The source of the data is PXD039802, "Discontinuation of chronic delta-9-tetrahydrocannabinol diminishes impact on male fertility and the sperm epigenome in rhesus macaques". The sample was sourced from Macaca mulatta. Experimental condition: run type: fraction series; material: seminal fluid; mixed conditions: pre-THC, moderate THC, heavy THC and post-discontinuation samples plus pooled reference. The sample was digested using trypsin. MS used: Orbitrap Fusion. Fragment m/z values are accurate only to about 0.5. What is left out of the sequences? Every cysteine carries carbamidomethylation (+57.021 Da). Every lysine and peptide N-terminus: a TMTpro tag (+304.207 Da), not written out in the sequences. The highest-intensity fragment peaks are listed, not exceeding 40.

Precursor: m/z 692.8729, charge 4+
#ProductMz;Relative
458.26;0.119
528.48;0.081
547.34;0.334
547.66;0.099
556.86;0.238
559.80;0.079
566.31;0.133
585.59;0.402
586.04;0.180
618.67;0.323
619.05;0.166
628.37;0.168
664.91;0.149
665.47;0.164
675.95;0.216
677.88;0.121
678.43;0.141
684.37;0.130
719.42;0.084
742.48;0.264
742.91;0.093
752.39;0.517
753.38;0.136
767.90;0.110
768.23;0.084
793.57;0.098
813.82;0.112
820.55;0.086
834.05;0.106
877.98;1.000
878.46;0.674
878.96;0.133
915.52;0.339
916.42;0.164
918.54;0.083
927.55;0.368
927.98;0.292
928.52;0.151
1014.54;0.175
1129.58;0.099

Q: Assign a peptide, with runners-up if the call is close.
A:
1. FNWYVDGVEVHNAQTKPR [99%]

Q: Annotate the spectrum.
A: 528.48: y11+++, 547.34: y12+++, 559.80: y7++, 566.31: b2, 618.67: y14+++, 628.37: y8++, 677.88: y9++, 742.48: y10++, 752.39: b3, 753.38: b3 iso1, 820.55: y12++, 877.98: y13++, 915.52: b4, 916.42: b4 iso1, 918.54: b13++ or y14-H2O++, 927.55: y14++, 1014.54: b5, 1129.58: b6

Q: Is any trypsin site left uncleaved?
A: No missed sites.

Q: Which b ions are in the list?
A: b2, b3, b4, b5 and b6.